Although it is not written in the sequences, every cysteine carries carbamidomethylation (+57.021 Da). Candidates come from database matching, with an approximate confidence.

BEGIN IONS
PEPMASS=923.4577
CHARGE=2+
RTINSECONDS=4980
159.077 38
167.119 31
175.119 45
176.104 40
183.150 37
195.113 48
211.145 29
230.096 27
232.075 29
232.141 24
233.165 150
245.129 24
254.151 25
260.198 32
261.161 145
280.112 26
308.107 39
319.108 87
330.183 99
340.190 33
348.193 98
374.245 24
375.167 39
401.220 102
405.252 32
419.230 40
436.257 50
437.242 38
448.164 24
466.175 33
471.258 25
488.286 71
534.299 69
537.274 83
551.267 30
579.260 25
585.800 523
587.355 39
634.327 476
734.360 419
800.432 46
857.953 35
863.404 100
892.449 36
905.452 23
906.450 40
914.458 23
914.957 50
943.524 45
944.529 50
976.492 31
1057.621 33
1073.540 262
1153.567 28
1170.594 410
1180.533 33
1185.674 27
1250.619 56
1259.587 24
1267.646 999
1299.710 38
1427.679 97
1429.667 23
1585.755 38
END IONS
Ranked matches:
- FLSACPPPIEPGANYGR | 90%
Molecular formula: C83H124N22O24S; Precursor error: +7.0 ppm; Organism: Bombyx mori; Precursor neutral mass: 1844.901 Da; Order not shown by the fragments: F1-L2, P11-Y15
Interpreted peaks: 159.077 int SA; 167.119 int PP-CO; 175.119 y1; 183.150 int PI-CO; 195.113 int PP; 211.145 int PI; 232.075 int AC; 232.141 y2; 233.165 a2; 261.161 b2; 319.108 int SAC; 330.183 b3-H2O; 340.190 int PIE; 348.193 b3; 401.220 b4-H2O; 405.252 int PPPI; 419.230 b4; 437.242 int PPIE; 537.274 y10(2+); 551.267 a5; 579.260 b5; 585.800 y11(2+); 634.327 y12(2+); 734.360 y7; 863.404 y8; 976.492 y9; 1073.540 y10; 1153.567 y11-NH3; 1170.594 y11; 1250.619 y12-NH3; 1267.646 y12; 1427.679 y13; 1585.755 y15

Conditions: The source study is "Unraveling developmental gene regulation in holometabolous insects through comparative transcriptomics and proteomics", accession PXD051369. The sample is from Bombyx mori. Sample details: material: whole animal; time: pupa, day 3 post-pupation; stage: pupa. Protein cleavage by trypsin. Acquisition: HCD on Orbitrap Exploris 480.